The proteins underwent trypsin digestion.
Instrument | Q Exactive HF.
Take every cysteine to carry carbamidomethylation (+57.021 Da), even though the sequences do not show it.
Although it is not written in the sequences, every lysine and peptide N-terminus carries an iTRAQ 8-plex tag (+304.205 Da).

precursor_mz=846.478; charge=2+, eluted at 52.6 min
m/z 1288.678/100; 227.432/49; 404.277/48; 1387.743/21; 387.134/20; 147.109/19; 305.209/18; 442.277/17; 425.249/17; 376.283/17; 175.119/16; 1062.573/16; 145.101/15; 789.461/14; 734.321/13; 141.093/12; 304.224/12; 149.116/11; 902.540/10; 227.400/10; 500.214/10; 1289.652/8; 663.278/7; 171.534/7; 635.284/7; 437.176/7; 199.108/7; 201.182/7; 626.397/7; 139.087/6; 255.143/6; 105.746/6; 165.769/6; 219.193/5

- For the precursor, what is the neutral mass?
  1690.941 Da, where the mass equals 2 times (m/z − 1.00728).

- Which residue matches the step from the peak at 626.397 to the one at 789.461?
  The gap amounts to 163.064; the matching residue is tyrosine (Y) at residue mass 163.063.

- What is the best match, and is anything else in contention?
  VPECLYALPGLR, 99%

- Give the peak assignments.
  y1 +R 175.119 | y4 +PGL 442.277 | y6 +AL 626.397 | y7 +Y 789.461 | y8 +L 902.540 | y9 +C 1062.573 | y11 +PE 1288.678 | b1 +V 404.277 | y4-17 425.249 | a1 376.283 | internal-PEC 387.134 | internal-PECL 500.214 | internal-PECLY 663.278 | internal-PECLYA 734.321

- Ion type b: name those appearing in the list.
  b1.

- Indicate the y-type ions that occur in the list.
  y1, y4, y6, y7, y8, y9 and y11.